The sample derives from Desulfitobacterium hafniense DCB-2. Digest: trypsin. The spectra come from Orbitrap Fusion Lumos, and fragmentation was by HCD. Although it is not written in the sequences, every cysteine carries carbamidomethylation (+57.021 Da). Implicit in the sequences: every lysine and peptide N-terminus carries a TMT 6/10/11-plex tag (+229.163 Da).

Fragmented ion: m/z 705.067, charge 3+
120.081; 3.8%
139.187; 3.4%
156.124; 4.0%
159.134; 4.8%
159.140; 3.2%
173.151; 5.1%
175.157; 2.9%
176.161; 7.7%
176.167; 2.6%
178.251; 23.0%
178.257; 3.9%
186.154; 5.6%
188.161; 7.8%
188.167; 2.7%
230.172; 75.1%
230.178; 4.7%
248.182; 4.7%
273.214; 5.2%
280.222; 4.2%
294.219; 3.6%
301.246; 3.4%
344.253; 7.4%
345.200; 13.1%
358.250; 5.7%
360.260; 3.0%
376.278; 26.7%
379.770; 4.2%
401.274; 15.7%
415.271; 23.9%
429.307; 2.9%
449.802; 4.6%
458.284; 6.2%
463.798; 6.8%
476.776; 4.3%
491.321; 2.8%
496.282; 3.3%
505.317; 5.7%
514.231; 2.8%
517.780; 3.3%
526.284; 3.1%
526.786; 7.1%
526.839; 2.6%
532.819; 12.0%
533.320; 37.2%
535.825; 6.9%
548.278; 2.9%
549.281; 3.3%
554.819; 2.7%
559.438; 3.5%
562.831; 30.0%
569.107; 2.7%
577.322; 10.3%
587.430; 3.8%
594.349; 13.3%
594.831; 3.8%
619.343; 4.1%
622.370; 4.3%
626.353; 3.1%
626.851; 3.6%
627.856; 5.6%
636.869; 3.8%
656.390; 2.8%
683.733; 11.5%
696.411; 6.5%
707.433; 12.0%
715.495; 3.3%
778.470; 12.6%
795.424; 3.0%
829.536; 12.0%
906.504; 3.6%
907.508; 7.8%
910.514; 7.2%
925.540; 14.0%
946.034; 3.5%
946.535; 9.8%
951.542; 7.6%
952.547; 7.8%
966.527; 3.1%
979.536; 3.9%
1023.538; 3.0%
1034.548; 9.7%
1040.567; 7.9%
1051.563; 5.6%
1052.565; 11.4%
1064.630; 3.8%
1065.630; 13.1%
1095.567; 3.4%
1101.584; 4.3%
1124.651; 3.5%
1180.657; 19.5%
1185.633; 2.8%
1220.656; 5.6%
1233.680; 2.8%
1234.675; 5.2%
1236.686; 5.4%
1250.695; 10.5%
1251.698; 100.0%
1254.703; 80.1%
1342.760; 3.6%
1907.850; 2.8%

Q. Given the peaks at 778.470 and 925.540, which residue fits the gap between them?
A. A gap of 147.070 fits phenylalanine (F), residue mass 147.068.

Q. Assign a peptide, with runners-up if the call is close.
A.
  KQNPM[Oxidation]DFALW[Dioxidation]K (0.90)

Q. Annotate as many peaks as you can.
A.
- 120.081: imm F
- 230.172: whole tag
- 294.219: b1++
- 358.250: b2++
- 376.278: y1
- 415.271: b3++
- 463.798: b4++
- 559.438: a1
- 577.322: y2-NH3
- 587.430: b1
- 594.349: y2
- 594.831: b6++
- 683.733: precursor-CH4SO+++
- 707.433: y3
- 715.495: b2
- 778.470: y4
- 829.536: b3
- 925.540: y5
- 1023.538: y6-NH3
- 1040.567: y6
- 1124.651: b6-CH4SO
- 1220.656: y8-CH4SO
- 1342.760: b8-CH4SO

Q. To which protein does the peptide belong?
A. Cysteine--tRNA ligase (cysS, B8G1U2), residues 175 to 185.

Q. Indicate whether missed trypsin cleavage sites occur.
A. Missed cleavage count: 1; located after K1.

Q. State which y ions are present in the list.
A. y1, y2, y3, y4, y5 and y6.

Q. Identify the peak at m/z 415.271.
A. m/z 415.271, ion b3++, the first 3 residues (KQN), charge 2+.